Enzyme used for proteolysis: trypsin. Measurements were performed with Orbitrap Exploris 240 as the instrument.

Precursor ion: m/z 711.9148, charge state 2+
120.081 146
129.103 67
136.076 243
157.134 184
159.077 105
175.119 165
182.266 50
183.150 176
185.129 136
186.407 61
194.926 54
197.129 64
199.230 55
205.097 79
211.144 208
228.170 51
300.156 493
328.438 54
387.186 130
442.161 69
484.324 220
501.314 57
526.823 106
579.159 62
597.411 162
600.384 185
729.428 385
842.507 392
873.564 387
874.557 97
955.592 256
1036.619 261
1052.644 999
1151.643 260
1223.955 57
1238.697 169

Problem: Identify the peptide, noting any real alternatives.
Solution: LADAPLLEVLNVR
Confidence in the match: high, 90%

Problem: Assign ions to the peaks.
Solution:
157.134	a2
175.119	y1
183.150	int PL-CO
185.129	b2
211.144	int PL
300.156	b3
501.314	y4
526.823	y9^2
600.384	y5
729.428	y6
842.507	y7
955.592	y8
1052.644	y9
1238.697	y11

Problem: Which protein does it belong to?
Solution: Somatic embryogenesis receptor kinase 4 (OLEA9_A009224, A0A8S0U0H3), residues 208 to 220.

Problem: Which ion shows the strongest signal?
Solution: That peak, m/z 1052.644, is y9: the last 9 residues (PLLEVLNVR), charge 1+.